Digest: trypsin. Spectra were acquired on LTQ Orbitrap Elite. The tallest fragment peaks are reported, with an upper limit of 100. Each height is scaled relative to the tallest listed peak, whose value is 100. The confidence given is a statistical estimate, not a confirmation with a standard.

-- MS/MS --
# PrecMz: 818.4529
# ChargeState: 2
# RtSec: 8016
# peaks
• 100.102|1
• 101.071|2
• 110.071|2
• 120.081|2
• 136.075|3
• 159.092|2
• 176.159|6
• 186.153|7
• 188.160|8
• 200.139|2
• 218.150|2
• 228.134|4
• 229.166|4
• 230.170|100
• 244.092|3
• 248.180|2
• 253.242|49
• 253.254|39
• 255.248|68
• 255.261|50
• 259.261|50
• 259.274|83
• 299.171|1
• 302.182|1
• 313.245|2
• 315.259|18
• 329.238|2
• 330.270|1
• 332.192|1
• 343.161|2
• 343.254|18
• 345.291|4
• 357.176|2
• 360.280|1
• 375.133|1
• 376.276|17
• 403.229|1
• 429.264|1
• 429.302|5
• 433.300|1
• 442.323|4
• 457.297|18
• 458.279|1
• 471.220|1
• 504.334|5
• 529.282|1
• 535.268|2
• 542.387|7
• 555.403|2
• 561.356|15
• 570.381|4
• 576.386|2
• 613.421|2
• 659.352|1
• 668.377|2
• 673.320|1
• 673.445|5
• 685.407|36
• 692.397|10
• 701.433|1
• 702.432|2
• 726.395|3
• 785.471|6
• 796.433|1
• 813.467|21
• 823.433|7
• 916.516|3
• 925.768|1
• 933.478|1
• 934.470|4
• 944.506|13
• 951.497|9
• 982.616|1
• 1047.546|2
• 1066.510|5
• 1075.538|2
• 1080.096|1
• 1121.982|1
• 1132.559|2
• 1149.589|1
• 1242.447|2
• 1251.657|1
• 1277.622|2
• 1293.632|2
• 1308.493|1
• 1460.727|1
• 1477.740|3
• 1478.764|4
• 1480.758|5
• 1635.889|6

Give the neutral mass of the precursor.
Neutral mass: 1634.891 Da; formula: (m/z − 1.00728) × 2.

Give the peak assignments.
376.28  y1 +K[+229.1629]
504.33  y2 +Q
561.36  y3 +G
692.40  y4 +M
823.43  y5 +M
951.50  y6 +Q
343.25  b1 +[+229.1629]-L
457.30  b2 +N
570.38  b3 +L
685.41  b4 +D
813.47  b5 +Q
944.51  b6 +M
1075.54  b7 +M
1132.56  b8 +G
934.47  y6-NH3
668.38  b4-NH3
796.43  b5-NH3
315.26  a1
429.30  a2
542.39  a3
785.47  a5
916.52  a6
1047.55  a7
1635.89  parent
343.16  int NLD
357.18  int LDQ
375.13  int DQM
471.22  int NLDQ
101.07  imm. Q
230.17  tag ion

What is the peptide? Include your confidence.
[+229.1629]-LNLDQMMGQK[+229.1629] (confidence 0.99)

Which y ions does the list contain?
y1, y2, y3, y4, y5 and y6.

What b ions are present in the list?
b1, b2, b3, b4, b5, b6, b7 and b8.

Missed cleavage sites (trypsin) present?
Missed sites: 0.